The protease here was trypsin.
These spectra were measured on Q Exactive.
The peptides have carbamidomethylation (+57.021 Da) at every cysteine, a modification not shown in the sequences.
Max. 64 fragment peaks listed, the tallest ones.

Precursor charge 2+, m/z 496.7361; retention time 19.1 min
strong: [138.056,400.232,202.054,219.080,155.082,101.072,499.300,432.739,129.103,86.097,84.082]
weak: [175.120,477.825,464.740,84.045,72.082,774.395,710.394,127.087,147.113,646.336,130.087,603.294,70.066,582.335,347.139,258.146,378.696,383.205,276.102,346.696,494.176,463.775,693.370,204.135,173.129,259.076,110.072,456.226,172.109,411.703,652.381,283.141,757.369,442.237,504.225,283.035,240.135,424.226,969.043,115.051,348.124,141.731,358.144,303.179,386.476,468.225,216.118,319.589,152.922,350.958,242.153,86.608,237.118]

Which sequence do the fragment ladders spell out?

Precursor m/z = 496.7361, charge = 2+, neutral mass = 991.458 Da.

y-ion series, C-terminus onward, starting at 19.018 (water plus a proton):
y1 175.120: +156.102 = R
y2 303.179: +128.059 = Q
y3 400.232: +97.053 = P
y4 499.300: +99.068 = V
y5 646.336: +147.036 = M(+15.99)
y6 774.395: +128.059 = Q
Delta (MH+ - last y): 218.07 = a gap consistent with A + M(+15.99), or M + S

b-ion ladder, read starting at the N-terminus, from a single proton (1.007):
b2 219.080: +218.073 = a gap consistent with A + M(+15.99), or M + S
b3 347.139: +128.059 = Q
b4 494.176: +147.037 = M(+15.99)

Partial sequence: [gap 218.073]QM[Oxidation]VPQR.

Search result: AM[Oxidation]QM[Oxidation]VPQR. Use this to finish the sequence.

AM[Oxidation] accounts for the 218.073 gap (calc. 218.073).
Total: 991.458 Da calculated, 991.458 Da from the precursor.

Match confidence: very high
Assigned peaks: 400.232 is y3; 219.080 is b2; 155.082 is b2-CH4SO; 101.072 is imm. Q; 499.300 is y4; 175.120 is y1; 464.740 is prec-CH4SO++; 84.045 is imm. Q-NH3; 72.082 is imm. V; 774.395 is y6; 710.394 is y6-CH4SO; 646.336 is y5; 70.066 is imm. P; 582.335 is y5-CH4SO; 347.139 is b3; 383.205 is y3-NH3; 494.176 is b4; 283.141 is b3-CH4SO; 757.369 is y6-NH3; 303.179 is y2